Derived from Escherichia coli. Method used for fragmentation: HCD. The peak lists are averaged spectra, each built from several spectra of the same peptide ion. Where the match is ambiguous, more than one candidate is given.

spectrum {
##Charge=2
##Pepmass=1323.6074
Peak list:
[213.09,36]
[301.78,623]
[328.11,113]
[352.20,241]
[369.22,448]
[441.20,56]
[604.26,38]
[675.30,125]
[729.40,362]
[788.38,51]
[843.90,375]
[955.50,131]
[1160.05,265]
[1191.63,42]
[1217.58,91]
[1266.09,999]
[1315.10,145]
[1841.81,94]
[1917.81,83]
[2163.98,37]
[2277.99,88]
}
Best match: DPDIYAIGDC[Carbamidomethyl]ASC[Carbamidomethyl]PRPEGGFVPPR
P(correct): 0.90
Elemental formula: C114H172N32O37S2
Order not shown by the fragments: G8-D9, C10-R15, P16-E17, G18-V21, P22-R24
Interpreted peaks: 213.09 = b2+, 328.11 = b3+, 352.20 = y3-NH3+, 369.22 = y3+, 441.20 = b4+, 604.26 = b5+, 675.30 = b6+, 729.40 = y7+, 788.38 = b7+, 843.90 = y15++, 955.50 = y9+, 1160.05 = y21++, 1191.63 = y11-NH3+, 1217.58 = y22++, 1266.09 = y23++, 1315.10 = parent-NH3++, 1841.81 = y17-NH3+, 1917.81 = b17+, 2277.99 = b21+